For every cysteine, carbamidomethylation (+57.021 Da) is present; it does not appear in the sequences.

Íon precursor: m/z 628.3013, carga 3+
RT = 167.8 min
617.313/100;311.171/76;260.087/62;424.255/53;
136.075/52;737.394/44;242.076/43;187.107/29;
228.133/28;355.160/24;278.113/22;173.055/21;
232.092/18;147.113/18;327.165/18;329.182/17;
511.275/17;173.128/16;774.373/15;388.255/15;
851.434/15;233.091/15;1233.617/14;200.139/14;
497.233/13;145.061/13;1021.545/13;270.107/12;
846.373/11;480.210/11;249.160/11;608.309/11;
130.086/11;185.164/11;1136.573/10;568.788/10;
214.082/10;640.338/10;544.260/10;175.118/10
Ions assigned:
y1 +K: 147.11
y3 +LQ: 388.26
y5 +HD: 640.34
y6 +P: 737.39
y7 +N: 851.43
y9 +GI: 1021.55
y9++: 511.28
y10 +N[Deamidated]: 1136.57
y10++: 568.79
y11 +P: 1233.62
y11++: 617.31
b2 +DG: 173.06
b3 +S: 260.09
y1-NH3: 130.09
y11-H2O++: 608.31
b3-H2O: 242.08
b4-H2O: 355.16
a2: 145.06
a3: 232.09
int. IN-CO: 200.14
int. IN: 228.13
int. PN[Deamidated]G: 270.11
int. YN: 278.11
int. PN[Deamidated]GIN: 497.23
immonium Y: 136.08
Candidates, best first:
* DGSIYNPN[Deamidated]GINPHDLQK	very high, 99%
Calculated mass: 1881.8857 Da; Precursor error: -1.9 ppm; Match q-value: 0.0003; Protein: Glutamate dehydrogenase (TRIADDRAFT_36699, B3SB32); Location: 285-301; Precursor neutral mass: 1881.882 Da; Residues whose order the peaks leave open: D1-G2, I4-N6, G9-I10, H13-D14, L15-Q16

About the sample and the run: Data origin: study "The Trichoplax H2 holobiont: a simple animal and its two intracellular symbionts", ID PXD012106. Source organism: Trichoplax sp. H2. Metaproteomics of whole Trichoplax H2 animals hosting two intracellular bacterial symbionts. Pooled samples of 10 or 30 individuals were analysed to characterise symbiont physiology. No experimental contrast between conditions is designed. Conditions of this sample: material: whole animals. Proteins were subjected to digestion with trypsin. Run on Q Exactive, fragmented with HCD.